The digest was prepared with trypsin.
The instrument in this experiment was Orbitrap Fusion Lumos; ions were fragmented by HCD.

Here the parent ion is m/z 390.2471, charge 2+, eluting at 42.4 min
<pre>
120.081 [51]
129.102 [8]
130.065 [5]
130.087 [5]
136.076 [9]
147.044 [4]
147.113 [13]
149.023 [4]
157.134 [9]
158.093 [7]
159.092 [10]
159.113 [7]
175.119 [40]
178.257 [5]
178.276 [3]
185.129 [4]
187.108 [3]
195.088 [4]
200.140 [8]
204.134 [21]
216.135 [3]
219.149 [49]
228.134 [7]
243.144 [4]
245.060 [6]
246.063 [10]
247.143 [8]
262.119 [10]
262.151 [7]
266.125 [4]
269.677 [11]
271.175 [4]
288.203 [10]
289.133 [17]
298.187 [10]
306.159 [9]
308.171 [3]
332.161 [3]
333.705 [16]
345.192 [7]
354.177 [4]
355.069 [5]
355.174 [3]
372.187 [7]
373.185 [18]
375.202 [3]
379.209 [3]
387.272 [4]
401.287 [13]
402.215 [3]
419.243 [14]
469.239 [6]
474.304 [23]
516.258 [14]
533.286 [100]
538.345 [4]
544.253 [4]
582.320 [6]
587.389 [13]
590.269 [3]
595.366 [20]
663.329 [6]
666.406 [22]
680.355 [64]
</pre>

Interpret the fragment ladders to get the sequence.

Precursor neutral mass is 778.480 Da (m/z 390.2471, charge state 2+).

y ladder (C-terminus first), start = water + proton (19.018):
y1 175.119: +156.101 = R
y2 288.203: +113.084 = L/I
y3 401.287: +113.084 = L/I
y4 538.345: +137.058 = H
y5 595.366: +57.021 = G
y6 666.406: +71.040 = A
From the final y ion to the whole peptide (MH+): 113.08 = L/I

b ladder, starting at 1.007 for a proton, read from the N-terminus:
b2 185.129: +184.122 = a mass that would fit A + L/I
b4 379.209: +194.080 = a mass that would fit G + H
Mass difference, last b ion to MH+ minus H2O: 382.27 = an unassigned stretch

IAGHLLR, calculated mass 778.481 Da, is the peptide that was matched. The ladders do not distinguish L from I.

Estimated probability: 0.99
Interpreted peaks:
| m/z | ion |
|---|---|
| 157.134 | a2 |
| 158.093 | y1-NH3 |
| 175.119 | y1 |
| 185.129 | b2 |
| 266.125 | int(AGH) |
| 269.677 | y4++ |
| 271.175 | y2-NH3 |
| 288.203 | y2 |
| 298.187 | y5++ |
| 308.171 | int(GHL) |
| 333.705 | y6++ |
| 379.209 | b4 |
| 401.287 | y3 |
| 538.345 | y4 |
| 595.366 | y5 |
| 666.406 | y6 |